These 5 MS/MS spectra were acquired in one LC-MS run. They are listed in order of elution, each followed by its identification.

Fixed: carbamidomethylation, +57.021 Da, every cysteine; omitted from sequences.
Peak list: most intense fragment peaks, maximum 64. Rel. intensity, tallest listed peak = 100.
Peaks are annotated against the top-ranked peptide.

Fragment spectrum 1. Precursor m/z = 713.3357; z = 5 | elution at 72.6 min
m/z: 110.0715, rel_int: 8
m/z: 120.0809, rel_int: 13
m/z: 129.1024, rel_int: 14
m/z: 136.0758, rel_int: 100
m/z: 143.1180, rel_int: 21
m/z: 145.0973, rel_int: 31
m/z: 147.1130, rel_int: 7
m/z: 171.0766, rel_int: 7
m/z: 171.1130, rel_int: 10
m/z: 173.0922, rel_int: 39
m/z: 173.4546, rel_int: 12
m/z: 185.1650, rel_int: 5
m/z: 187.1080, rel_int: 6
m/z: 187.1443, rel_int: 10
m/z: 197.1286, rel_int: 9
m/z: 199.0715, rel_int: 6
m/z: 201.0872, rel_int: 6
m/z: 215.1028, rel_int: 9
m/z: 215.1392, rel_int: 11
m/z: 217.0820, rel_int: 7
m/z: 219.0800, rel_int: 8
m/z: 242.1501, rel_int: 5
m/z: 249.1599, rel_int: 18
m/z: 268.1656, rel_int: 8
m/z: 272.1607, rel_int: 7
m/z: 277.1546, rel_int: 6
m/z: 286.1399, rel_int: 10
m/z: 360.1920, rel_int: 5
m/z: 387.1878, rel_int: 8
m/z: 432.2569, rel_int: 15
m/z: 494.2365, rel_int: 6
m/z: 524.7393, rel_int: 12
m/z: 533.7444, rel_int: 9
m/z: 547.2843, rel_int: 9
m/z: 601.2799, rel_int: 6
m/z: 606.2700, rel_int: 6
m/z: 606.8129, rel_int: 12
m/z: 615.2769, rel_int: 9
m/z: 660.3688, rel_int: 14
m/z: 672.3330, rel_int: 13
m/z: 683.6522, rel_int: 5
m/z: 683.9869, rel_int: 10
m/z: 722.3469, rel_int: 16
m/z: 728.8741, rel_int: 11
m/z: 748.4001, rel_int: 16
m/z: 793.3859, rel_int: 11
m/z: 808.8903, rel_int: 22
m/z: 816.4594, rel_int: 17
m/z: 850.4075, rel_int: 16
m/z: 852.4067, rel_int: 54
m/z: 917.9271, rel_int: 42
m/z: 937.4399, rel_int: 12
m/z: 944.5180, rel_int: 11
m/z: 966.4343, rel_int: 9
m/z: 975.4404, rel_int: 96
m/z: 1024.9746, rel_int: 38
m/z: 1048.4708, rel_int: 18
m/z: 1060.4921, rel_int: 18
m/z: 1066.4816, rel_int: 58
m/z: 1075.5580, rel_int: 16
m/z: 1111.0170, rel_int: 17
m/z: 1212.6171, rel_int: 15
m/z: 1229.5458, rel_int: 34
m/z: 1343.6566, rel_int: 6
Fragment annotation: 147.1130 is y(1); 432.2569 is y(3); 547.2843 is y(4); 660.3688 is y(5); 816.4594 is y(7); 944.5180 is y(8); 1075.5580 is y(9); 1212.6171 is y(10); 606.8129 is y(10) 2+; 1343.6566 is y(11); 672.3330 is y(11) 2+; 728.8741 is y(12) 2+; 808.8903 is y(13) 2+; 852.4067 is y(14) 2+; 917.9271 is y(15) 2+; 975.4404 is y(16) 2+; 1024.9746 is y(17) 2+; 683.6522 is y(17) 3+; 1060.4921 is y(18) 2+; 1111.0170 is y(19) 2+; 242.1501 is b(2); 494.2365 is b(4); 722.3469 is b(6); 793.3859 is b(7); 850.4075 is b(8); 937.4399 is b(9); 1066.4816 is b(10); 533.7444 is b(10) 2+; 1229.5458 is b(11); 615.2769 is b(11) 2+; 129.1024 is y(1)-H2O; 966.4343 is y(16)-H2O 2+; 1048.4708 is b(10)-H2O; 524.7393 is b(10)-H2O 2+; 606.2700 is b(11)-H2O 2+; 143.1180 is AV-CO internal; 145.0973 is TA-CO internal; 171.1130 is AV internal; 173.0922 is TA internal; 187.1080 is VD-CO internal; 187.1443 is IT-CO internal; 197.1286 is IT-H2O internal; 199.0715 is SE-H2O internal; 215.1028 is VD internal; 215.1392 is IT internal; 217.0820 is SE internal; 219.0800 is MS internal; 249.1599 is YI-CO internal; 272.1607 is TAV internal; 277.1546 is YI internal; 286.1399 is AVD internal; 387.1878 is TAVD internal; 110.0715 is imm H; 136.0758 is imm Y; 683.9869 is y(17) 3+ isotope
Match: LQDHLDAGSEYITAVDMSCLMHMQGVIDREK (secure, 99%)
Mods: only the fixed ones | Chemical formula: C149H240N42O51S4 | Measured neutral mass: 3561.642 Da

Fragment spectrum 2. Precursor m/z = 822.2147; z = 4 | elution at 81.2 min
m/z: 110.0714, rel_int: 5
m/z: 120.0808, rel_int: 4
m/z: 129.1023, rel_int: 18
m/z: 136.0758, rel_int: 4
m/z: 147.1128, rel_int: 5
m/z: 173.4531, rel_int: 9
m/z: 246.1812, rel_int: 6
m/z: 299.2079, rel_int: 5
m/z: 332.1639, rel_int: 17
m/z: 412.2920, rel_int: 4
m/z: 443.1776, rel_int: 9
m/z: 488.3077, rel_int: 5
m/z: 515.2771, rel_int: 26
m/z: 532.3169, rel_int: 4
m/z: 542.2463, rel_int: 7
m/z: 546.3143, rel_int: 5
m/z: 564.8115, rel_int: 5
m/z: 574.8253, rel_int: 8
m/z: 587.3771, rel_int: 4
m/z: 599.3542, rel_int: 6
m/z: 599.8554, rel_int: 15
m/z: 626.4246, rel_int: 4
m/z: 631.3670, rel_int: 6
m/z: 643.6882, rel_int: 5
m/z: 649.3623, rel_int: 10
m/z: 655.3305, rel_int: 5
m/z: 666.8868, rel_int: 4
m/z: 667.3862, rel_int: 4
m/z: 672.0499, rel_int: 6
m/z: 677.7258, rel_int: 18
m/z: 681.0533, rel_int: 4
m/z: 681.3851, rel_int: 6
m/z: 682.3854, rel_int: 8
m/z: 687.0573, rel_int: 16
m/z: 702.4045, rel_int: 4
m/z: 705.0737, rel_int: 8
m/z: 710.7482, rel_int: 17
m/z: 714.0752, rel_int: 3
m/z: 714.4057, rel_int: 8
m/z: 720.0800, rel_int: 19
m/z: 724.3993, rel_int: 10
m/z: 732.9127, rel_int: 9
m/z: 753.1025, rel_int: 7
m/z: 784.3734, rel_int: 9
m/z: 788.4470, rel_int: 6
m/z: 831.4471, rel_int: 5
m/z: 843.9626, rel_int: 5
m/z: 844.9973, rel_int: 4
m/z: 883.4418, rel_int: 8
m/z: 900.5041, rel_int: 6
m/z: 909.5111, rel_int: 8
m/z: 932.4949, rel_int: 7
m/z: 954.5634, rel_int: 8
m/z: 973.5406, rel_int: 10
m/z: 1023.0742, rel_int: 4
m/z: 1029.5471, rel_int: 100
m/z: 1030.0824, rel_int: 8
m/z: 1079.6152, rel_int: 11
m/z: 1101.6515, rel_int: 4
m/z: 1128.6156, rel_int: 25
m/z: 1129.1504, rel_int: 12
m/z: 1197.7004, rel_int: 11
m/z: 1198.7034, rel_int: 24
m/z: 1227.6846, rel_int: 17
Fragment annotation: 147.1128 is y(1); 246.1812 is y(2); 488.3077 is y(4); 587.3771 is y(5); 702.4045 is y(6); 831.4471 is y(7); 932.4949 is y(8); 1029.5471 is y(9); 515.2771 is y(9) 2+; 1128.6156 is y(10); 564.8115 is y(10) 2+; 1227.6846 is y(11); 299.2079 is b(3); 412.2920 is b(4); 626.4246 is b(6); 954.5634 is b(9); 546.3143 is b(10) 2+; 574.8253 is b(11) 2+; 631.3670 is b(12) 2+; 666.8868 is b(13) 2+; 724.3993 is b(14) 2+; 788.4470 is b(15) 2+; 844.9973 is b(16) 2+; 909.5111 is b(17) 2+; 973.5406 is b(18) 2+; 649.3623 is b(18) 3+; 1030.0824 is b(19) 2+; 687.0573 is b(19) 3+; 1079.6152 is b(20) 2+; 720.0800 is b(20) 3+; 1129.1504 is b(21) 2+; 753.1025 is b(21) 3+; 129.1023 is y(1)-H2O; 443.1776 is PTED internal; 542.2463 is PTEDV internal; 655.3305 is PTEDVI internal; 110.0714 is imm H; 667.3862 is b(13) 2+ isotope
Match: KGIITIVNDHGIADKLEQIVVPTEDVIEVK (secure, 99%)
Mods: none | Chemical formula: C147H249N37O47 | Measured neutral mass: 3284.830 Da

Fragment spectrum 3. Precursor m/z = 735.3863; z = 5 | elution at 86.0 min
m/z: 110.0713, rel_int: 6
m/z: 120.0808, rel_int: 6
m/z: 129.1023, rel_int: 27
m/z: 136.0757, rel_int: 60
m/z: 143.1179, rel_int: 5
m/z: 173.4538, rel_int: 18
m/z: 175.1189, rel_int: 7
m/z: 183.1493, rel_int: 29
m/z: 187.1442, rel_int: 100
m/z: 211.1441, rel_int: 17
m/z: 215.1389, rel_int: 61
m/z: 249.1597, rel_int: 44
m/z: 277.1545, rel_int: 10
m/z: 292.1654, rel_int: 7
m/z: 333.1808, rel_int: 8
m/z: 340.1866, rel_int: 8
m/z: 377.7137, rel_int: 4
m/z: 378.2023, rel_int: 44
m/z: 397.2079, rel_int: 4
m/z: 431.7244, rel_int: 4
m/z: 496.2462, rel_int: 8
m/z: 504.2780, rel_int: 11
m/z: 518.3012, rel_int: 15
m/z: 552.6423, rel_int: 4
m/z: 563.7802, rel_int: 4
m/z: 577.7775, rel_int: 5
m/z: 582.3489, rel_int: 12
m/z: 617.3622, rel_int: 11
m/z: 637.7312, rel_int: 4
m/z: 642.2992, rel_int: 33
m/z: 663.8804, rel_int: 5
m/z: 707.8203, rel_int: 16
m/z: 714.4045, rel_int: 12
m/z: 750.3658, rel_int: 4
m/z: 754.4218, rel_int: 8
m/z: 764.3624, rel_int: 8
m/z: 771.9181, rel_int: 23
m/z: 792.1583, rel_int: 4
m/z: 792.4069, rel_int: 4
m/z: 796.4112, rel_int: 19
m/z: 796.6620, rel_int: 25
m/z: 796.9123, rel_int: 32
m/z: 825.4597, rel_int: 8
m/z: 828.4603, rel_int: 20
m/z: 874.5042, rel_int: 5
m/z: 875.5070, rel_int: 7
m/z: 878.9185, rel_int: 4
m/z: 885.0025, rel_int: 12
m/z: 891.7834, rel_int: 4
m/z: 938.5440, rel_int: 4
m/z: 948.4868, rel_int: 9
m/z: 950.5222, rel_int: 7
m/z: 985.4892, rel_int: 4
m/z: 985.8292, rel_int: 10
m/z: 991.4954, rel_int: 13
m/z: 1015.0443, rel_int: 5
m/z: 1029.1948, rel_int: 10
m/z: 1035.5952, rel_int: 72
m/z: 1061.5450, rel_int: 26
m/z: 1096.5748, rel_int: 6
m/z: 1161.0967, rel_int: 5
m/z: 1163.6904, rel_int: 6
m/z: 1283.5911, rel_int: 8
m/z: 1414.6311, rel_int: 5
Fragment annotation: 175.1189 is y(1); 504.2780 is y(4); 617.3622 is y(5); 754.4218 is y(6); 377.7137 is y(6) 2+; 825.4597 is y(7); 938.5440 is y(8); 1035.5952 is y(9); 518.3012 is y(9) 2+; 1163.6904 is y(10); 582.3489 is y(10) 2+; 663.8804 is y(11) 2+; 714.4045 is y(12) 2+; 771.9181 is y(13) 2+; 828.4603 is y(14) 2+; 552.6423 is y(14) 3+; 885.0025 is y(15) 2+; 950.5222 is y(16) 2+; 1015.0443 is y(17) 2+; 1096.5748 is y(18) 2+; 1161.0967 is y(19) 2+; 891.7834 is y(22) 3+; 948.4868 is y(24) 3+; 991.4954 is y(25) 3+; 1029.1948 is y(26) 3+; 1061.5450 is y(27) 3+; 215.1389 is b(2); 378.2023 is b(3); 878.9185 is b(15)-NH3 2+; 187.1442 is a(2); 183.1493 is IP-CO internal; 211.1441 is IP internal; 249.1597 is LY-CO internal; 277.1545 is LY internal; 292.1654 is YK internal; 340.1866 is PLE internal; 397.2079 is PLEG internal; 110.0713 is imm H; 136.0757 is imm Y
Match: TLYIPLEGLSHQEYEMLLDTYKPIAHLSIER (secure, 99%)
Mods: none | Chemical formula: C168H262N40O50S | Measured neutral mass: 3671.895 Da

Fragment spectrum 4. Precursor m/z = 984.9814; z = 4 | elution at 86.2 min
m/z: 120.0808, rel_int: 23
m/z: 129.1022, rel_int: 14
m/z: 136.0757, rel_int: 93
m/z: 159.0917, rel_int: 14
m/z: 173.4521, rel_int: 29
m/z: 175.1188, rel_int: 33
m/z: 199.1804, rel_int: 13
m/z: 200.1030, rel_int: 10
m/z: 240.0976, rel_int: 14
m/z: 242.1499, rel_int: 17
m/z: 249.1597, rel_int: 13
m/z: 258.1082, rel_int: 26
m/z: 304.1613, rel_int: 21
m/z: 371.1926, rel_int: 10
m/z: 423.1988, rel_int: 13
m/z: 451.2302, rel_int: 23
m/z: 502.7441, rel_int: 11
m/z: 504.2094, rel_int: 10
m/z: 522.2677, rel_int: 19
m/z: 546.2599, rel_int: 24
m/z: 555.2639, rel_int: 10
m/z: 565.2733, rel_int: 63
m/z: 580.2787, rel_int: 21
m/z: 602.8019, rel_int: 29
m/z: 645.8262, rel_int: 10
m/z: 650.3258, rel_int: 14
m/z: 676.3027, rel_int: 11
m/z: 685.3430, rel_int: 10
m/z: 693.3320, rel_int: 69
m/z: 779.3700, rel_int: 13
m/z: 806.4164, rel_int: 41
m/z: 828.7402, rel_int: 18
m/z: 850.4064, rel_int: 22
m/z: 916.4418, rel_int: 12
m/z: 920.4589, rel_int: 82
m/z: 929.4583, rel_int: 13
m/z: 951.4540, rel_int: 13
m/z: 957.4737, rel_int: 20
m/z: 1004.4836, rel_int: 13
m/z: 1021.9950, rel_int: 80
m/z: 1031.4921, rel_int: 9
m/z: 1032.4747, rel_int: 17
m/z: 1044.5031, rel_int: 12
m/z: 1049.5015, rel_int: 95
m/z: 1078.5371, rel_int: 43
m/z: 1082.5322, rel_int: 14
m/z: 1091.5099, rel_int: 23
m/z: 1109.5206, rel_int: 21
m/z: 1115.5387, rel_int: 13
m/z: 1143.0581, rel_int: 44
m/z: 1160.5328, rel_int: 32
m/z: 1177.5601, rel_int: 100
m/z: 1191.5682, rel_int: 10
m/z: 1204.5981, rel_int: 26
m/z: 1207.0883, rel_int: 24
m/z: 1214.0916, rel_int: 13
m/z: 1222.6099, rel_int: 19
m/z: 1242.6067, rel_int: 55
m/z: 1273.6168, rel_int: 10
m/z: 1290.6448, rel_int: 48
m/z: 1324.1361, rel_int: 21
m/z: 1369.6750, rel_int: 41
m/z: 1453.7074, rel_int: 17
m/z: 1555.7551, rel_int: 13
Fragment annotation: 175.1188 is y(1); 304.1613 is y(2); 451.2302 is y(3); 565.2733 is y(4); 693.3320 is y(5); 806.4164 is y(6); 920.4589 is y(7); 1049.5015 is y(8); 1177.5601 is y(9); 1290.6448 is y(10); 645.8262 is y(10) 2+; 1453.7074 is y(11); 423.1988 is b(4); 522.2677 is b(5); 650.3258 is b(6); 779.3700 is b(7); 850.4064 is b(8); 951.4540 is b(9); 1109.5206 is b(11); 555.2639 is b(11) 2+; 1222.6099 is b(12); 1369.6750 is b(13); 685.3430 is b(13) 2+; 1555.7551 is b(14); 957.4737 is b(17) 2+; 1021.9950 is b(18) 2+; 1078.5371 is b(19) 2+; 1143.0581 is b(20) 2+; 1207.0883 is b(21) 2+; 1242.6067 is b(22) 2+; 828.7402 is b(22) 3+; 1324.1361 is b(23) 2+; 1044.5031 is b(27) 3+; 676.3027 is y(5)-NH3; 1031.4921 is y(8)-H2O; 1032.4747 is y(8)-NH3; 1160.5328 is y(9)-NH3; 580.2787 is y(9)-H2O 2+; 1273.6168 is y(10)-NH3; 1004.4836 is b(10)-H2O; 502.7441 is b(10)-H2O 2+; 1091.5099 is b(11)-H2O; 546.2599 is b(11)-H2O 2+; 1204.5981 is b(12)-H2O; 602.8019 is b(12)-H2O 2+; 200.1030 is QA internal; 240.0976 is QE-H2O internal; 242.1499 is LQ internal; 258.1082 is QE internal; 371.1926 is IEQ internal; 120.0808 is imm F; 136.0757 is imm Y; 159.0917 is imm W
Match: DVAHVQEATASLFWTKEEIEQAYLQENLQNFER (secure, 99%)
Mods: none | Chemical formula: C175H262N46O58 | Measured neutral mass: 3935.896 Da

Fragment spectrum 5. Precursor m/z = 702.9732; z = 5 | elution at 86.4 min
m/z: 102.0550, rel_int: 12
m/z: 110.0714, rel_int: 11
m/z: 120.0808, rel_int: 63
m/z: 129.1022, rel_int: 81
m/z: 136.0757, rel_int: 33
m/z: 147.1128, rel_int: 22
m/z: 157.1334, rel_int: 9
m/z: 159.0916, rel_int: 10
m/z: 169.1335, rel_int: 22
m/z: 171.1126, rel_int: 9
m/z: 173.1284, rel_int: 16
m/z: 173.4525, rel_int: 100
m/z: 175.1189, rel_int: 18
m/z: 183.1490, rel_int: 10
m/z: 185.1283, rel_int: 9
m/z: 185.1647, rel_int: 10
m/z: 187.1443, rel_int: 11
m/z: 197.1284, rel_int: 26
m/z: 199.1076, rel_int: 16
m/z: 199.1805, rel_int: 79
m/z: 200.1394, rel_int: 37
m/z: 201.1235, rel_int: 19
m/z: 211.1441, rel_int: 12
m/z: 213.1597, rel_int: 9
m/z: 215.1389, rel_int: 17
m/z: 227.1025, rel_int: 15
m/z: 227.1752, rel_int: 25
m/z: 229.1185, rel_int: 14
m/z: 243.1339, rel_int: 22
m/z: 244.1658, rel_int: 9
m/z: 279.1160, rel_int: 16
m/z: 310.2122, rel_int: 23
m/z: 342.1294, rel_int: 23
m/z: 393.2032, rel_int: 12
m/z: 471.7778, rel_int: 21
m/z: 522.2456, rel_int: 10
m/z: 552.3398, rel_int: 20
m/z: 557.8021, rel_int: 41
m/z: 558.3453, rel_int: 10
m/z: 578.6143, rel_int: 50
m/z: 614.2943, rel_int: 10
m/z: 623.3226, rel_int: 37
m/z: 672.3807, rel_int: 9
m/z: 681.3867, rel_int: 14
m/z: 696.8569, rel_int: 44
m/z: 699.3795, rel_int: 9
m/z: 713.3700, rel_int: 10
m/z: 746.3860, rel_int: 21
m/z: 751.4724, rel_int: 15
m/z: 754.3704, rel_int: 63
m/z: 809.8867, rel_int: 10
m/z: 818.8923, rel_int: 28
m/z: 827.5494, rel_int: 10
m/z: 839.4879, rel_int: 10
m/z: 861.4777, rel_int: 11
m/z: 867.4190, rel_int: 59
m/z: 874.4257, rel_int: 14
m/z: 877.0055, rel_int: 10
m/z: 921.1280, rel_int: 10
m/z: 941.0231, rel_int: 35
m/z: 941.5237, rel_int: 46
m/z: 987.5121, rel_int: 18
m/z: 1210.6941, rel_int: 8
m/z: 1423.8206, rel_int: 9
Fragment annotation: 175.1189 is y(1); 558.3453 is y(4); 471.7778 is y(8) 2+; 557.8021 is y(10) 2+; 623.3226 is y(11) 2+; 696.8569 is y(12) 2+; 754.3704 is y(13) 2+; 818.8923 is y(14) 2+; 867.4190 is y(15) 2+; 578.6143 is y(15) 3+; 200.1394 is b(2); 751.4724 is b(7); 713.3700 is y(6)-NH3; 809.8867 is y(14)-H2O 2+; 310.2122 is PVI internal; 342.1294 is PED internal; 552.3398 is PVILE internal; 102.0550 is imm E; 120.0808 is imm F
Match: AKPVILEPIMKVEVETPEDFMGDVIGDLNRR (probable, 90%)
Mods: none | Chemical formula: C155H256N40O48S2 | Measured neutral mass: 3509.830 Da

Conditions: Species listed for the study: Sulfurospirillum multivorans and Sulfurospirillum cavolei NBRC 109482. Conditions of this sample: material: cells; extract: crude extract, short SDS gel cleanup. Enzymatic digestion was performed using trypsin. Mass spectrometer Orbitrap Fusion, fragmentation HCD.